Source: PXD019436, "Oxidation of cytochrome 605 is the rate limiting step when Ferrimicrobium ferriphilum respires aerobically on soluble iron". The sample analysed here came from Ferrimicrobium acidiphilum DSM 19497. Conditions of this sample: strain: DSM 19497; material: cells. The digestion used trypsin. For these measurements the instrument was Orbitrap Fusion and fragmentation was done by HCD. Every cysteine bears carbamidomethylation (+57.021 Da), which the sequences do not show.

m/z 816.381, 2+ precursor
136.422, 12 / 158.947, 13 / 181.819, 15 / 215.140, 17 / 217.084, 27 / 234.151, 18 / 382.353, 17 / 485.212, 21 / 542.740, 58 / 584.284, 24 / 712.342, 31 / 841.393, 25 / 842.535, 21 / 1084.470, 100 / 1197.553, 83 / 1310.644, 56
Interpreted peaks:
  1084.470 b11
  1197.553 b12
  542.740 b11++
  1310.644 b13
  712.342 b7
  217.084 int. TD
  841.393 b8
  584.284 b5
  485.212 b4
  215.140 int. LT
Leading candidate: FAHEVGAEGADLLTDS [90%]
Modifications: none
Share of listed intensity explained: 82%
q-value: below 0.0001
Neutral mass: 1630.747 Da
Residues whose order the peaks leave open: F1-E4, G6-A7, G9-D11, T14-S16